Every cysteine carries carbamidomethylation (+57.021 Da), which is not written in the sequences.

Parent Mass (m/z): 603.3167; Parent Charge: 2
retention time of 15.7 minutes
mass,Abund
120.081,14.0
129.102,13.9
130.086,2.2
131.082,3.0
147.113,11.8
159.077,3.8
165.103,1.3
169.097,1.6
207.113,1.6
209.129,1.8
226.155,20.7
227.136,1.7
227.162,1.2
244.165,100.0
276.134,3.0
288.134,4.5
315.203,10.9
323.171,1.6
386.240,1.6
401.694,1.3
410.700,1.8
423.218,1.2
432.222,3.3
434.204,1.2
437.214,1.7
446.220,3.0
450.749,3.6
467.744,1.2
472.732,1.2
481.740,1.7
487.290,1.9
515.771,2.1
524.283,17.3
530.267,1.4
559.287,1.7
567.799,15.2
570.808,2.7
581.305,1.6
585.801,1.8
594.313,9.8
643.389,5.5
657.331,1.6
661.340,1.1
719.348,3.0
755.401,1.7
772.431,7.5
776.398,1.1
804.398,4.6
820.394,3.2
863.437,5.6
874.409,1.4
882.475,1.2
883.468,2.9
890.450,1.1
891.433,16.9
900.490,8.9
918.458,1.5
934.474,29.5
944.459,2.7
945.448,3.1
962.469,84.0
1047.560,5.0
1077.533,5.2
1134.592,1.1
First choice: ASFQERTAAPK
Certainty: 99%
Other contenders: n/a
Calculated monoisotopic mass: 1204.6200 Da
Precursor error: -1.0 ppm
Backbone bonds with an ion: 10 of 10
Ion assignments: y2 = 244.17; b9 = 962.47; a9 = 934.47; y2-H2O = 226.16; y9^2 = 524.28; b8 = 891.43; y10^2 = 567.80; imm. F = 120.08; y1-H2O = 129.10; y1 = 147.11; y3 = 315.20; prec-H2O^2 = 594.31; y8 = 900.49; y7 = 772.43; a8 = 863.44; y6 = 643.39; y9 = 1047.56; b3-H2O = 288.13; b2 = 159.08; y8^2 = 450.75; b7 = 820.39; b9-NH3 = 945.45; internal FQ = 276.13; b8^2 = 446.22; b6 = 719.35; a2 = 131.08; y8-NH3 = 883.47; b9-H2O = 944.46; y1-NH3 = 130.09; y9-NH3^2 = 515.77; y5 = 487.29; b7^2 = 410.70; b8-H2O^2 = 437.21; y10-NH3^2 = 559.29; b9^2 = 481.74; y7-NH3 = 755.40; y2-NH3 = 227.14; internal AP = 169.10; y4 = 386.24; b10^2 = 530.27; b8-NH3 = 874.41; b7-H2O^2 = 401.69; b4 = 434.20; b9-H2O^2 = 472.73; y8-H2O = 882.48; y10 = 1134.59

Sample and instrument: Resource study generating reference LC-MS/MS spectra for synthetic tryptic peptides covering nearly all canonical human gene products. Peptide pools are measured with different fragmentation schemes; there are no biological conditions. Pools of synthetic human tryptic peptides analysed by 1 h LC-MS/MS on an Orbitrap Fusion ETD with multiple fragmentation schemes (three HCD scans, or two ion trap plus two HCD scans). Ions fragmented via HCD. No biological sample was used; the peptides were synthesised.